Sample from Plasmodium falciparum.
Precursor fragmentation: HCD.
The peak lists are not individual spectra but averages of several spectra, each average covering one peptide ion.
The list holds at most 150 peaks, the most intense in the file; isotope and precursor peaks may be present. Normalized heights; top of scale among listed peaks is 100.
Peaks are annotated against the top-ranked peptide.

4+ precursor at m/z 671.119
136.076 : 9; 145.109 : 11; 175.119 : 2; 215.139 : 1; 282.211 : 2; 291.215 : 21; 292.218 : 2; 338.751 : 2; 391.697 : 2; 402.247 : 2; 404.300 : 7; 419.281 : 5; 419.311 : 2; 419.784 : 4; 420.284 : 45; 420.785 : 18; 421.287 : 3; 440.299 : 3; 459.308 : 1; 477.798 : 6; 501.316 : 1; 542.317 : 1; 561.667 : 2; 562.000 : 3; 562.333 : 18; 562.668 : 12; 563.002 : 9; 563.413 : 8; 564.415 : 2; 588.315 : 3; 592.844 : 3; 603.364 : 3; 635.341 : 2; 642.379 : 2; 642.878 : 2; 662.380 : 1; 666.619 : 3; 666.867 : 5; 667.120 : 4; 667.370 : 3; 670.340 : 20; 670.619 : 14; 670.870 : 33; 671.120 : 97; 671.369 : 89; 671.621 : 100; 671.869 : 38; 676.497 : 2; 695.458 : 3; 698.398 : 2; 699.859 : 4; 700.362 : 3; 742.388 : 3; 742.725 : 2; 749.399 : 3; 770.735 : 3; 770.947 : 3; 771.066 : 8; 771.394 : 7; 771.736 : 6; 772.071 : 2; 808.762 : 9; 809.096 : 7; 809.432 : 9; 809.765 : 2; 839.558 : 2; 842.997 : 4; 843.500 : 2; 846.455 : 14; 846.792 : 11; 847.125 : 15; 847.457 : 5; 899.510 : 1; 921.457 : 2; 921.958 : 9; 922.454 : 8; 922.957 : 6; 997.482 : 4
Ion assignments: y1 +K(+144.10) 291.215, y2 +K(+144.10) 563.413, y2++ 282.211, y3 +I 676.497, y3++ 338.751, y4 +Y 839.558, y4++ 420.284, y5++ +D 477.798, y6++ +E 542.317, y7++ +T 592.844, y8++ +V 642.379, y10++ +K(+144.10)E 842.997, y10+++ 562.333, y15+++ 771.066, y16+++ +I 808.762, b7 997.482, b8++ +K(+144.10) 635.341, b9++ +E 699.859, b10++ +V 749.399, b13++ +TED 921.958, b3-H2O 440.299, b4-H2O 603.364, precursor-H2O++++ 666.619, precursor-NH3++++ 666.867, precursor++++ 671.120, K(+144.10)E internal 402.247, K(+144.10)EV internal 501.316, Imm-Y 136.076, cleaved tag 145.109, y1 M+1 292.218, y4++ M+1 420.785, y4++ M+2 421.287, y10+++ M+1 562.668, y10+++ M+2 563.002, y2 M+1 564.415, y8++ M+1 642.878, precursor-NH3++++ M+1 667.120, precursor-NH3++++ M+2 667.370, precursor++++ M+1 671.369, precursor++++ M+2 671.621, precursor++++ M+3 671.869, b9++ M+1 700.362, y15+++ M+1 771.394, y15+++ M+2 771.736, y15+++ M+3 772.071, y16+++ M+1 809.096, y16+++ M+2 809.432, y16+++ M+3 809.765, y10++ M+1 843.500, b13++ M+1 922.454, b13++ M+2 922.957
Assignment: (+144.10)-LISYC(+57.02)TDK(+144.10)EVTEDYIK(+144.10)K(+144.10)
Confidence: almost certain, 99%
Modifications: an iTRAQ 4-plex tag on the N-terminus, carbamidomethylation on C5, an iTRAQ 4-plex tag on K8, an iTRAQ 4-plex tag on K16 and an iTRAQ 4-plex tag on K17 | Monoisotopic mass: 2680.4481 Da | Explained intensity: 79% | Order not fixed by the main ion series: S3-D7